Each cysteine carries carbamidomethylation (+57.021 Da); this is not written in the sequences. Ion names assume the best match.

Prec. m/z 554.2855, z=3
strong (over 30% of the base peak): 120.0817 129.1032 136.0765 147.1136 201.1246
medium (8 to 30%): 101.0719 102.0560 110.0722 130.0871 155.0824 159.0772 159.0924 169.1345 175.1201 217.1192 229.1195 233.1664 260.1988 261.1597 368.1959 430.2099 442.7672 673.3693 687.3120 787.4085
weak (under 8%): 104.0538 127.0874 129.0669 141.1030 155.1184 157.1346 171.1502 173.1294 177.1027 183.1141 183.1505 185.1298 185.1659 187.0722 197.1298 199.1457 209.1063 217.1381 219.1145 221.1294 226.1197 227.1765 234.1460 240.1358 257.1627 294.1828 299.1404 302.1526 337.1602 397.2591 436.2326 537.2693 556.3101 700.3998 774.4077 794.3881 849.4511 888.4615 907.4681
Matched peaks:
- 147.11: y1 +K
- 260.20: y2 +I
- 397.26: y3 +H
- 673.37: y5 +FE
- 787.41: y6 +N
- 888.46: y7 +T
- 129.10: y1-H2O
- 130.09: y1-NH3
- 183.15: a2
- 302.15: internal PGF
- 430.21: internal PGFQ
- 101.07: imm Q
- 102.06: imm E
- 110.07: imm H
- 120.08: imm F
Call: IPGFQETTNFEHIK
Assignment confidence: probable, 90%
Modified residues: none | Chemical formula: C76H113N19O23 | Calculated mass: 1659.8257 Da | Bond coverage: 6 of 13 | Protein match: Glutathione S-transferase omega-like 2 (ECM4, A0A1D8PS56) | Location: 291-304 | Order taken from the database: I1-T7, F10-E11

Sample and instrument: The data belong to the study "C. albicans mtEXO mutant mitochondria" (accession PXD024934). Sample origin: Candida albicans. Conditions of this sample: material: isolated mitochondria; extract: FASP trypsin digest. The protein sample was treated with trypsin for digestion. The peptide ions were fragmented by HCD; the mass spectrometer was LTQ Orbitrap Elite.